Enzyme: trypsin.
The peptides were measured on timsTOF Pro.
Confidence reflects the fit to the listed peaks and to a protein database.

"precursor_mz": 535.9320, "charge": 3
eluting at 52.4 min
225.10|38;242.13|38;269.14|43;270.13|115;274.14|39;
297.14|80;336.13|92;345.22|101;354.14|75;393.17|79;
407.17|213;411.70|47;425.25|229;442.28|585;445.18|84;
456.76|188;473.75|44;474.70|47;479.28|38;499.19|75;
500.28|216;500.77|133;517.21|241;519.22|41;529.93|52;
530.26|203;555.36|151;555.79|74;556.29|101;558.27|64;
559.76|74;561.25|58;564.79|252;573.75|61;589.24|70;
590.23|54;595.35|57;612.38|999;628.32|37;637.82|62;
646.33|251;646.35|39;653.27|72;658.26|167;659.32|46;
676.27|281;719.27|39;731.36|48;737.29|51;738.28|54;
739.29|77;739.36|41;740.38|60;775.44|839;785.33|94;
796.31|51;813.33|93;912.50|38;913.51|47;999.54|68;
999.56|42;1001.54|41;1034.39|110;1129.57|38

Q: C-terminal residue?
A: R, arginine.

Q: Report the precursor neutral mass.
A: 1604.774 Da, i.e. (m/z − 1.00728) × 3.

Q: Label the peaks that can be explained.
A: 612.38 y6 | 775.44 y7 | 442.28 y4 | 676.27 b5-H2O | 564.79 y10 2+ | 646.33 y11 2+ | 517.21 b8-H2O 2+ | 425.25 y4-NH3 | 500.28 y9 2+ | 407.17 b6-H2O 2+ | 456.76 y8 2+ | 555.36 y5 | 1034.39 b8-NH3 | 345.22 y3 | 556.29 y10-H2O 2+ isotope | 813.33 b6-H2O | 336.13 internal ESH-H2O | 445.18 internal SHYG | 297.14 b2-H2O | 354.14 internal ESH | 555.79 y10-H2O 2+ | 589.24 b4-H2O | 999.54 y9 | 573.75 b9-H2O 2+ | 595.35 y6-NH3 | 590.23 b4-NH3 | 529.93 prec-H2O 3+ | 739.36 y12 2+ | 912.50 y8

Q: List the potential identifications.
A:
* QWYESHYGLPLGR, 99%